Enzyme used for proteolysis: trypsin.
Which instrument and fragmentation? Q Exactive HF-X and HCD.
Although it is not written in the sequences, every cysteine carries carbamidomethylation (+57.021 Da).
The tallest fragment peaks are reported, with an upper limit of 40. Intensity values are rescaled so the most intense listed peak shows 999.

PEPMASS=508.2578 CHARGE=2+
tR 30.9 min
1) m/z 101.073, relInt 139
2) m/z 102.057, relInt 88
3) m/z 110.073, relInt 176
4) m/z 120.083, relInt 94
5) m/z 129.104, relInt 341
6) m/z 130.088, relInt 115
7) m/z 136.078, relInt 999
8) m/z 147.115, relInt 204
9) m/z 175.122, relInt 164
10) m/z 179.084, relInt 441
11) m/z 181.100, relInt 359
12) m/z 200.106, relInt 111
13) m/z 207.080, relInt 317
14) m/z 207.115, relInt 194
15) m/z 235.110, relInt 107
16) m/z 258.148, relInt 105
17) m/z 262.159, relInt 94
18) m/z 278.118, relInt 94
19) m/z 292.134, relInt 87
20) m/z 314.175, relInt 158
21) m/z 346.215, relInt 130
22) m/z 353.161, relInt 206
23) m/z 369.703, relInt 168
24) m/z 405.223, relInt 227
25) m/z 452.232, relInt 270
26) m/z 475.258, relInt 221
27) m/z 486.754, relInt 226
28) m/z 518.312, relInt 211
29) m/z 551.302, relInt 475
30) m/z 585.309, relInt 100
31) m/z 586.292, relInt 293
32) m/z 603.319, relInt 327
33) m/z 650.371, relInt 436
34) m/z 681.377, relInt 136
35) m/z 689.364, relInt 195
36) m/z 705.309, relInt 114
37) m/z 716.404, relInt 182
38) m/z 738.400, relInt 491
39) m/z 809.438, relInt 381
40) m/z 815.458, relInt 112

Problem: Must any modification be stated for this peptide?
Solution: Yes, it is modified: carbamylation on the N-terminus.

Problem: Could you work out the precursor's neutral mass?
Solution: Subtract 1.00728 from the m/z and multiply the result by 2: 1014.501 Da.

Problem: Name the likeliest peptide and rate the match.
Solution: [+43.0058]-YAGYTNKR
Match probability: 85%
Also possible: none in contention

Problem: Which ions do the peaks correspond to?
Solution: 136.078 Y immonium; 175.122 y1; 179.084 a1; 207.080 b1; 278.118 b2; 292.134 internal AGY; 369.703 y6(2+); 405.223 y7(2+); 518.312 y4; 681.377 y5; 738.400 y6; 809.438 y7

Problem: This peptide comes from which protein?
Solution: Large ribosomal subunit protein uL23 (rplW, A0A1D2LV84, Brochothrix thermosphacta), residues 68 to 75.

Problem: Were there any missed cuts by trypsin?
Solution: Missed cleavages: 1; C-terminal to K7.

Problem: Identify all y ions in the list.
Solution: y1, y4, y5, y6 and y7.